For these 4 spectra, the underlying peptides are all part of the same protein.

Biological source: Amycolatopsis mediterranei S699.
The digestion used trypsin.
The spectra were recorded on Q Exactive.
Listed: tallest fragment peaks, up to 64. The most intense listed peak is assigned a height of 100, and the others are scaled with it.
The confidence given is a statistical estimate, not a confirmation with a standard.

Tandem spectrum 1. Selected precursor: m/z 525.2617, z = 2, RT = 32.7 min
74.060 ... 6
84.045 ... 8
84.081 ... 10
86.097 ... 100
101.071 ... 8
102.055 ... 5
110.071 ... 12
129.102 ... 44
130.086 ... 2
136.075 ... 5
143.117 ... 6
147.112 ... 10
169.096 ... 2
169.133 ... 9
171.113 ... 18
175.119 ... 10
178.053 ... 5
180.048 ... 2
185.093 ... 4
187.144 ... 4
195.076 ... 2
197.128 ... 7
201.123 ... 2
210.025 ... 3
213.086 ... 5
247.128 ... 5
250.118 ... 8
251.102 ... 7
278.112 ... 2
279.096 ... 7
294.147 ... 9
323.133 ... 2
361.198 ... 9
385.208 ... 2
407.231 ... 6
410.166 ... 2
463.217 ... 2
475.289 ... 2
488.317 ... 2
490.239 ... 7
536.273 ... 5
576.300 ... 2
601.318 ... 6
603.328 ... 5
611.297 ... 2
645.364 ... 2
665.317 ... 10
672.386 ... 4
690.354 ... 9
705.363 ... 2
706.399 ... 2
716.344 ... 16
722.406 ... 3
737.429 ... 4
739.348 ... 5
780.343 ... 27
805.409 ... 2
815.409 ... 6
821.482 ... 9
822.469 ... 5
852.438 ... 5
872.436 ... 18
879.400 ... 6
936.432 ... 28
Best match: LGVDEELM[+15.9949]K
Match confidence: 99%
Not ruled out: none
Fragment matches: immonium E-18 at 84.045 | immonium K-17 at 84.081 | immonium L/I at 86.097 | immonium E at 102.055 | y(1)-18 at 129.102 | y(1)-17 at 130.086 | a(2) at 143.117 | y(1) at 147.112 | b(2) at 171.113 | y(2) at 294.147 | b(4) at 385.208 | y(3) at 407.231 | y(4) at 536.273 | y(5)-64 at 601.318 | y(5) at 665.317 | y(6)-64 at 716.344 | y(6) at 780.343 | y(7)-64 at 815.409 | y(8)-64 at 872.436 | y(8) at 936.432

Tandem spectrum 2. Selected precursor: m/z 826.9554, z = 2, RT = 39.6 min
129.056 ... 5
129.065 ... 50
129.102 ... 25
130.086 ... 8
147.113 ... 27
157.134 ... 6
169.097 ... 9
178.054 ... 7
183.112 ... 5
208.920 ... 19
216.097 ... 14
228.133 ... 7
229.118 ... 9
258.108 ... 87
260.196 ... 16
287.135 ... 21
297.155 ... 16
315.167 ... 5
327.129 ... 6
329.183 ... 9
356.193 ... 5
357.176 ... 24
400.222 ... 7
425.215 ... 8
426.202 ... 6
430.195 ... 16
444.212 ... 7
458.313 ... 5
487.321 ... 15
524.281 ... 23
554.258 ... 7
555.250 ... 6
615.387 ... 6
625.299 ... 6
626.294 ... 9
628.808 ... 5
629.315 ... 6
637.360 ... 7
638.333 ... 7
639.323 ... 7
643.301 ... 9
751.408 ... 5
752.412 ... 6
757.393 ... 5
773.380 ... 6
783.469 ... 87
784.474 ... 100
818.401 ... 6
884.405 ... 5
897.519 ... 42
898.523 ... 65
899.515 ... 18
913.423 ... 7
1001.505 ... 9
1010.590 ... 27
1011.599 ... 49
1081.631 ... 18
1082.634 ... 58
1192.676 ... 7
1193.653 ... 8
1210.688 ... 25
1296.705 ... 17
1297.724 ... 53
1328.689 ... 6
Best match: GAEVSQALNPAQQVIK
Match confidence: 99%
Not ruled out: none
Fragment matches: b(2) at 129.065 | y(1)-18 at 129.102 | y(1)-17 at 130.086 | y(1) at 147.113 | internal-PA at 169.097 | internal-SQ at 216.097 | internal-LN at 228.133 | internal-EV at 229.118 | b(3) at 258.108 | y(2) at 260.196 | internal-SQA at 287.135 | internal-PAQ at 297.155 | internal-VSQ at 315.167 | a(4) at 329.183 | internal-QQV at 356.193 | b(4) at 357.176 | internal-PAQQ at 425.215 | b(5)-18 at 426.202 | b(5) at 444.212 | y(4) at 487.321 | internal-PAQQV at 524.281 | b(6)-18 at 554.258 | y(5) at 615.387 | b(7)-18 at 625.299 | b(7) at 643.301 | y(7) at 783.469 | y(8) at 897.519 | y(9) at 1010.590 | y(10) at 1081.631 | y(11)-17 at 1192.676 | y(12) at 1296.705

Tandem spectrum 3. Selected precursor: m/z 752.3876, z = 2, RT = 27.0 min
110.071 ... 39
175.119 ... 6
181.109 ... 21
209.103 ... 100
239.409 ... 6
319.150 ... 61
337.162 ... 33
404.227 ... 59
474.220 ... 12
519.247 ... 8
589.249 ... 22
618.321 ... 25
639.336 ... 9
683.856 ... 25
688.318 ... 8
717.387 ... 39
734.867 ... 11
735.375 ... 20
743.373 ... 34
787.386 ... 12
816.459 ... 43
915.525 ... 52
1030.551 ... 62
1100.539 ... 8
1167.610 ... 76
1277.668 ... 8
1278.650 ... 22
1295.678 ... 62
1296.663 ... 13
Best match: HAQHDVVVVDTAGR
Match confidence: 99%
Not ruled out: none
Fragment matches: immonium H at 110.071 | y(1) at 175.119 | a(2) at 181.109 | b(2) at 209.103 | b(3)-18 at 319.150 | b(3) at 337.162 | y(4) at 404.227 | b(4) at 474.220 | y(5) at 519.247 | b(5) at 589.249 | y(6) at 618.321 | y(12)-18^2 at 639.336 | y(13)^2 at 683.856 | b(6) at 688.318 | y(7) at 717.387 | precursor-18^2 at 743.373 | b(7) at 787.386 | y(8) at 816.459 | y(9) at 915.525 | y(10) at 1030.551 | b(10) at 1100.539 | y(11) at 1167.610 | y(12)-18 at 1277.668 | y(12)-17 at 1278.650 | y(12) at 1295.678

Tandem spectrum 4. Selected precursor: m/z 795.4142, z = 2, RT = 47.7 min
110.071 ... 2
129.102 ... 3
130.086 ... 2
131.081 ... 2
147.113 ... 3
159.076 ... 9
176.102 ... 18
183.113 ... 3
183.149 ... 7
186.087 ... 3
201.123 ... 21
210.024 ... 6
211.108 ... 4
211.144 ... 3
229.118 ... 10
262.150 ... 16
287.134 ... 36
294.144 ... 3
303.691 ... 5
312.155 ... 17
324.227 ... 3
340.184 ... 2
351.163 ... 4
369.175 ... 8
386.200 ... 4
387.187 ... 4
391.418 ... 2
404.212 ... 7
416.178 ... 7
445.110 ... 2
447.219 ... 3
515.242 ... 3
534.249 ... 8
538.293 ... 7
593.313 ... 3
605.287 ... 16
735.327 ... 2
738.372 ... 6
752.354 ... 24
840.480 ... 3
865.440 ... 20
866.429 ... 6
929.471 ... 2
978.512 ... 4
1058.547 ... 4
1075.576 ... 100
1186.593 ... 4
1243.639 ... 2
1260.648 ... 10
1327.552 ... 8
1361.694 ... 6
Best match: EVTGQPILFASNGEK
Match confidence: 99%
Not ruled out: none
Fragment matches: y(1)-18 at 129.102 | y(1)-17 at 130.086 | internal-TG-28 at 131.081 | y(1) at 147.113 | internal-TG at 159.076 | internal-PI-28 at 183.149 | internal-GQ at 186.087 | a(2) at 201.123 | b(2)-18 at 211.108 | internal-PI at 211.144 | b(2) at 229.118 | internal-TGQ at 287.134 | b(3)-18 at 312.155 | internal-PIL at 324.227 | b(4)-18 at 369.175 | internal-VTGQ at 386.200 | b(4) at 387.187 | y(4) at 447.219 | b(5) at 515.242 | y(5) at 534.249 | y(10)^2 at 538.293 | y(11)-18^2 at 593.313 | y(6) at 605.287 | y(7)-17 at 735.327 | y(7) at 752.354 | y(8) at 865.440 | y(9) at 978.512 | y(10)-17 at 1058.547 | y(10) at 1075.576 | y(11)-17 at 1186.593 | y(12)-17 at 1243.639 | y(12) at 1260.648 | y(13) at 1361.694

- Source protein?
  Signal recognition particle protein (ffh, A0A9R0NTP4).

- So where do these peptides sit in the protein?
  GAEVSQALNPAQQVIK (61-76), HAQHDVVVVDTAGR (183-196), LGVDEELMK (197-205), EVTGQPILFASNGEK (266-280).

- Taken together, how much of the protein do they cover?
  Residues covered: 54; residues in the protein: 512; coverage: 11%.